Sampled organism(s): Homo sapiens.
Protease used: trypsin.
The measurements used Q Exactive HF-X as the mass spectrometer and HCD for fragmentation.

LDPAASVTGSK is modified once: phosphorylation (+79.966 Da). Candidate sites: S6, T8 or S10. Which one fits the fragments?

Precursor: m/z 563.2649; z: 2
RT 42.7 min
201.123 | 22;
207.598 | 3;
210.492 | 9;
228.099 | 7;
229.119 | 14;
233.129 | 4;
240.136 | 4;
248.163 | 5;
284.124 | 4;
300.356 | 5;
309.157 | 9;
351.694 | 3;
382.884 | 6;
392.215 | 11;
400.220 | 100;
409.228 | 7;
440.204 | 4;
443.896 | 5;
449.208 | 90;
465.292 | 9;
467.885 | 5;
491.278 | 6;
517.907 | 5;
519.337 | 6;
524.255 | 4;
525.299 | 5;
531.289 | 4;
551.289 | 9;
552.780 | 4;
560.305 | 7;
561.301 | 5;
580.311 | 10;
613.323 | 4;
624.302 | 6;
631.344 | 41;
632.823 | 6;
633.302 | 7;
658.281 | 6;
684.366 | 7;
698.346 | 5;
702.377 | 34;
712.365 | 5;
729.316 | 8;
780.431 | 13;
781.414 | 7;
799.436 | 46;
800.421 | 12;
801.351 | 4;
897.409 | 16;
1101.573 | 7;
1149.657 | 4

The site that agrees with y(4) at 392.215 and y(5) at 491.278 is S6 and not T8. ion(s): y(4) at 392.215 and y(5) at 491.278 | fits: S6 | does not fit: S10. The modification is located at S6, i.e. LDPAAS(ph)VTGSK.

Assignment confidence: 0.98
Interpreted peaks: 201.123 a(2); 229.119 b(2); 240.136 int PAA; 284.124 int DPA; 351.694 y(8)-98^2+; 392.215 y(4); 400.220 y(9)-98^2+; 440.204 y(9)-18^2+; 449.208 y(9)^2+; 491.278 y(5); 560.305 y(6)-98; 631.344 y(7)-98; 658.281 y(6); 702.377 y(8)-98; 729.316 y(7); 799.436 y(9)-98; 897.409 y(9)